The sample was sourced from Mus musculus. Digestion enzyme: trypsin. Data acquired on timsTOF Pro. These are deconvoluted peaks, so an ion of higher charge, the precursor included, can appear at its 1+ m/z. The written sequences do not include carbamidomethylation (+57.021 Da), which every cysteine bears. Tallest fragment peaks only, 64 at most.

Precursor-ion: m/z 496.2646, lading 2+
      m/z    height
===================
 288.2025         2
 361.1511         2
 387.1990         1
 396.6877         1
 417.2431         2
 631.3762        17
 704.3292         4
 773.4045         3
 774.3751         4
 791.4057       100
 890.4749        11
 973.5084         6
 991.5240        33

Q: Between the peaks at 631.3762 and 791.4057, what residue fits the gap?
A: Delta = 160.0295; match: cysteine (C) with carbamidomethylation (residue mass 160.0306).

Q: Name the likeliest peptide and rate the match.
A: TVCK[hydroxyisobutyryl]EIR - fairly high

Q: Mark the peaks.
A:
* 288.2025 = y2
* 361.1511 = b3
* 387.1990 = y5-H2O²⁺
* 417.2431 = y3
* 631.3762 = y4
* 704.3292 = b5
* 774.3751 = y5-NH3
* 791.4057 = y5
* 890.4749 = y6
* 991.5240 = precursor

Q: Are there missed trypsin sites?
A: Missed cleavages: none.

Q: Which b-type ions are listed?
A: b3 and b5.

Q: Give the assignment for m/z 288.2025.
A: At m/z 288.2025: y2, corresponding to the last 2 residues (IR), charge 1+.